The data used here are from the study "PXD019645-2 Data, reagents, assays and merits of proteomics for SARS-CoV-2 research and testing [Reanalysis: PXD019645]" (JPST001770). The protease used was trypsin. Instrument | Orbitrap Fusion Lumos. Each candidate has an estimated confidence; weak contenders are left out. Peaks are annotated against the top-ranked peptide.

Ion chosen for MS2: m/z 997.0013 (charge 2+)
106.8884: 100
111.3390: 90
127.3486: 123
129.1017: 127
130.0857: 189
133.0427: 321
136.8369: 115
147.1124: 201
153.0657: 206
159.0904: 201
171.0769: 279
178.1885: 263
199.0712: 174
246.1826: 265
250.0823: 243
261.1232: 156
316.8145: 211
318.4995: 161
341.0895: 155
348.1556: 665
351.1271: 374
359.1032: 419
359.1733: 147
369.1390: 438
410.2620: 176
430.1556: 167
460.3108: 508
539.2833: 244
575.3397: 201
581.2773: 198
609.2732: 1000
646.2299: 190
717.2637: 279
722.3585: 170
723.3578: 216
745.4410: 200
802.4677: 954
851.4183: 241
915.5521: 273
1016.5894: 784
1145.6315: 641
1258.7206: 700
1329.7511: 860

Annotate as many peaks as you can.
147.1124 (y1 +K) | 246.1826 (y2 +V) | 460.3108 (y4 +TI) | 575.3397 (y5 +D) | 745.4410 (y7 +GL) | 802.4677 (y8 +G) | 915.5521 (y9 +L) | 1016.5894 (y10 +T) | 1145.6315 (y11 +E) | 1258.7206 (y12 +L) | 1329.7511 (y13 +A) | 129.1017 (y1-H2O) | 130.0857 (y1-NH3) | 199.0712 (b2-H2O) | 359.1032 (b3-H2O) | 646.2299 (b5-H2O) | 717.2637 (b6-H2O) | 133.0427 (C(cam) immonium) | 159.0904 (W immonium)

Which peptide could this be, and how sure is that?
1. ESC[+57.0215]TWALETLGGLDTIVK | 99%